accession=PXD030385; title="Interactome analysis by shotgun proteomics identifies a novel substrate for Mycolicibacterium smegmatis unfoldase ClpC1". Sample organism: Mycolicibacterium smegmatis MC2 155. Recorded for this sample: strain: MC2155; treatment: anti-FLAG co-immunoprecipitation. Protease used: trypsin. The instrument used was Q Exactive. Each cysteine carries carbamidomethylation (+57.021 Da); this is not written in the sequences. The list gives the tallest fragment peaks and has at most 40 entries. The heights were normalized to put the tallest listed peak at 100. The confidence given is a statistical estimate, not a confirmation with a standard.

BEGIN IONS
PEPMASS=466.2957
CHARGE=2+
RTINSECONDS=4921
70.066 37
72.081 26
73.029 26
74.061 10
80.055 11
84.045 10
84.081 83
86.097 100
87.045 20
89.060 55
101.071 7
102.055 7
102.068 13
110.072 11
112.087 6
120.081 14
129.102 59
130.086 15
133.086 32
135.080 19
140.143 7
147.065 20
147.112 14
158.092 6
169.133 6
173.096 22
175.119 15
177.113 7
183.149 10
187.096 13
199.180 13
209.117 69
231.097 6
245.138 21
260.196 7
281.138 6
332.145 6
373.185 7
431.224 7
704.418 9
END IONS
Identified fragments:
y1 +K 147.11
y2 +L 260.20
y6 704.42
y1-H2O 129.10
y1-NH3 130.09
internal TET 332.15
imm V 72.08
imm T 74.06
imm E-H2O 84.05
imm K-NH3 84.08
imm L/I 86.10
imm E 102.06
Interpretation: KVTETLLK (likely)